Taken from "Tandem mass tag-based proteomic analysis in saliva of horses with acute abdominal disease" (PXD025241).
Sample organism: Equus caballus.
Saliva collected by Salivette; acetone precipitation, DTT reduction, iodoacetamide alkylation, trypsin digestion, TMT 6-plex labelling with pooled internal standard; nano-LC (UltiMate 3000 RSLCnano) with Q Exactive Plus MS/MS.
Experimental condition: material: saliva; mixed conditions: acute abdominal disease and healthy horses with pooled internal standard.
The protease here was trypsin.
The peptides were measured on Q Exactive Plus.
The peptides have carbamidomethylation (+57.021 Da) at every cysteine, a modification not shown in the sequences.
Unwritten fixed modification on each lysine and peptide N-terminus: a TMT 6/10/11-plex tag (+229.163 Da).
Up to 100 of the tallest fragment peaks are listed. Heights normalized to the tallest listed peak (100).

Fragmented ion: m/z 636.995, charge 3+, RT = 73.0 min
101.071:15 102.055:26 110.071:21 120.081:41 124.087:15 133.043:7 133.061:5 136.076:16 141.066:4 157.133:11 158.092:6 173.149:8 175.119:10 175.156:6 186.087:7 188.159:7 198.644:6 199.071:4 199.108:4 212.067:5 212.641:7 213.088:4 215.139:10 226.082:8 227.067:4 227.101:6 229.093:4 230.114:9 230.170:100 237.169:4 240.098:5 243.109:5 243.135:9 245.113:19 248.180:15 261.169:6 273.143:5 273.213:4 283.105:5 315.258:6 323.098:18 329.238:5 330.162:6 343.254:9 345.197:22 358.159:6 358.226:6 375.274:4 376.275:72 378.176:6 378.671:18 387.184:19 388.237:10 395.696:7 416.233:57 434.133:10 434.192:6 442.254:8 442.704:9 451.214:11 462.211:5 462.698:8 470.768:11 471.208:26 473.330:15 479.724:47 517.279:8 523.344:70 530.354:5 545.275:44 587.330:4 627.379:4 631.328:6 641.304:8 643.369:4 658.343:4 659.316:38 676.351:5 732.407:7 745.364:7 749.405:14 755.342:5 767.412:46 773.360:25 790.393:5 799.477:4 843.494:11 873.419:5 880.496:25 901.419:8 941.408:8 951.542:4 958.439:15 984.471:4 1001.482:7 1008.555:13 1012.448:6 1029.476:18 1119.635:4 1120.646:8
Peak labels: 376.275 is y1 +K, 523.344 is y2 +F, 767.412 is y4 +ED, 880.496 is y5 +L, 1008.555 is y7 +GA, 345.197 is b1 +D, 416.233 is b2 +A, 545.275 is b3 +E, 659.316 is b4 +N, 773.360 is b5 +N, 901.419 is b6 +Q, 958.439 is b7 +G, 1029.476 is b8 +A, 749.405 is y4-H2O, 641.304 is b4-H2O, 941.408 is b7-NH3, 1012.448 is b8-NH3, 388.237 is a2, 517.279 is a3, 631.328 is a4, 745.364 is a5, 873.419 is a6, 1001.482 is a8, 158.092 is internal QG-CO, 186.087 is internal QG, 215.139 is internal LE-CO, 229.093 is internal NN, 243.109 is internal NQ, 243.135 is internal LE, 358.159 is internal LED, 101.071 is Q immonium, 102.055 is E immonium, 120.081 is F immonium, 230.170 is cleaved tag
Call: DAENNQGALEDFK (confidence 0.99)
Chemical formula: C76[13C]8H131N19[15N]2O29 | Theoretical neutral mass: 1907.9631 Da | Intensity explained: 57% | Backbone bonds with an ion: 11 of 12 | From protein: Lipocalin 1 (LCN1, A0A3Q2H6B9) | Protein positions: 137-149